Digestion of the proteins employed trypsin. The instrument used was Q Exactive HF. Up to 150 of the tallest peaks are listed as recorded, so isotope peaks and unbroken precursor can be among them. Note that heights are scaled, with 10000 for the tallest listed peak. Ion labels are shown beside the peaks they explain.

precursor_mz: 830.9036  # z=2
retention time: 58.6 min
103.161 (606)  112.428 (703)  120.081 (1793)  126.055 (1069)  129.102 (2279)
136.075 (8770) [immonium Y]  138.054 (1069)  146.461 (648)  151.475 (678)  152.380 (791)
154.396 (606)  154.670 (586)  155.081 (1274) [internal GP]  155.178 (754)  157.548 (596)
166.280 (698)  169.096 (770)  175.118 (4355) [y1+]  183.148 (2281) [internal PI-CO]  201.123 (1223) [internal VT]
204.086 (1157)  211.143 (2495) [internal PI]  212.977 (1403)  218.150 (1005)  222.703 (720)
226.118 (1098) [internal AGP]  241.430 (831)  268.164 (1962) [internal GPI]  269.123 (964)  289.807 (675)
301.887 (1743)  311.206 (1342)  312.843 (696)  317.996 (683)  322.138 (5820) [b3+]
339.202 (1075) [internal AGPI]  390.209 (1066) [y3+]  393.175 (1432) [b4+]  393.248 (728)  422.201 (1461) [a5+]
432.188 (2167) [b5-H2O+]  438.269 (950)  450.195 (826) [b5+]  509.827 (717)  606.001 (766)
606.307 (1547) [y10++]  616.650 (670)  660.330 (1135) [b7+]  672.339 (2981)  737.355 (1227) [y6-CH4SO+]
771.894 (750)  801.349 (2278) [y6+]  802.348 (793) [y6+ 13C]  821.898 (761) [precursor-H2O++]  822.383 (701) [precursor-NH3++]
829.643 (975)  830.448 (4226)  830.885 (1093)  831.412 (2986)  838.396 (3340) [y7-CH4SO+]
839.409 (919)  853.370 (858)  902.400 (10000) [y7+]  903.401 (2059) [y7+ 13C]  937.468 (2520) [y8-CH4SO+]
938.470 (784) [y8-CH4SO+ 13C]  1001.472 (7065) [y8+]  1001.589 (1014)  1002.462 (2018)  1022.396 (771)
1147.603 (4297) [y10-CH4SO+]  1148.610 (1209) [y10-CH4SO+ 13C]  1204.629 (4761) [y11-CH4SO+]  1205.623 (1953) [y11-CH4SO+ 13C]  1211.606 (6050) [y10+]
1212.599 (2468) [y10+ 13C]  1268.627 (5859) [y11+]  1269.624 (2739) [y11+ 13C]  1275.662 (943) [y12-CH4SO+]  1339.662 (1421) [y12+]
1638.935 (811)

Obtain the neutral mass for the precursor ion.
It comes to 1659.793 Da, via (m/z − 1.00728) × 2.

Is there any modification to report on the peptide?
Yes. Modification list: oxidation on M11.

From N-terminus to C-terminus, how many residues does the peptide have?
The peptide is 15 residues long.

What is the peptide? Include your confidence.
1. TGYAGPIVTYM(ox)TSQR, firm, 99%

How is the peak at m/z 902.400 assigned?
The peak at m/z 902.400 is assigned to y7+, which represents the last 7 residues (TYMTSQR), charge 1+.

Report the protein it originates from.
C3/C5 convertase (C3, A0A2B4SDG2), residues 2084 to 2098.

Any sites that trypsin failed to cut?
It has none.

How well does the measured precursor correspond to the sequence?
Referenced to the computed m/z of 830.9036, the error is 0.0 ppm.